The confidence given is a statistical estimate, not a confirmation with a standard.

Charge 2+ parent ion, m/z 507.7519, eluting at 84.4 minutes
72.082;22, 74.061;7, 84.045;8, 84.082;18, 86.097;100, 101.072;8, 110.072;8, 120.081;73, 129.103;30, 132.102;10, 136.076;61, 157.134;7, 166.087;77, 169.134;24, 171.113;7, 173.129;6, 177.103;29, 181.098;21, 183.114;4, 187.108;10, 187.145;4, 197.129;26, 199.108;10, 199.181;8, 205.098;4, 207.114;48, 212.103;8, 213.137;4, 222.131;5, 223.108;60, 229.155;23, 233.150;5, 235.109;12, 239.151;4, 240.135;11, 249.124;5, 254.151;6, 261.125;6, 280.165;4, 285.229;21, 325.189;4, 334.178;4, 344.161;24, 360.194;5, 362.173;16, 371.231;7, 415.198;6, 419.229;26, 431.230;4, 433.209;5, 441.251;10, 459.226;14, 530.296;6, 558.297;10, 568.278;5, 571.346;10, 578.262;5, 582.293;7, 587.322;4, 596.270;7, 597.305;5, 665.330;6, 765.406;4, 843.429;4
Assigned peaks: 166.087 [y1 +F], 223.108 [y2 +G], 419.229 [y4 +PV], 582.293 [y5 +Y], 235.109 [b2 +AY], 433.209 [b4 +PT], 596.270 [b5 +Y], 205.098 [y2-18], 665.330 [y6-18], 415.198 [b4-18], 578.262 [b5-18], 207.114 [a2], 568.278 [a5], 169.134 [internal PV-28], 171.113 [internal PT-28], 181.098 [internal PT-18], 197.129 [internal PV], 199.108 [internal PT], 254.151 [internal PVG], 261.125 [internal YP], 344.161 [internal YPT-18], 360.194 [internal YPV], 362.173 [internal YPT], 459.226 [internal PTYP], 558.297 [internal PTYPV], 72.082 [imm. V], 74.061 [imm. T], 120.081 [imm. F], 136.076 [imm. Y]
Sequences that fit: {"AYPTYPVGF": "very high, 99%"}
Modifications: none; Chemical formula: C51H67N9O13; Theoretical neutral mass: 1013.4858 Da; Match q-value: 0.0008; From protein: Retrotransposon-derived protein PEG10 (PEG10, Q86TG7); Location: 644-652; Order not fixed by the main ion series: A1-Y2, P3-T4, P6-V7

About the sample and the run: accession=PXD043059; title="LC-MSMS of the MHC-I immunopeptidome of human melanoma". Taxonomy: Homo sapiens. Experimental condition: extract: MHC class I immunoprecipitated peptides. The peptides went into the measurement without being digested by a protease. For these measurements the instrument was orbitrap.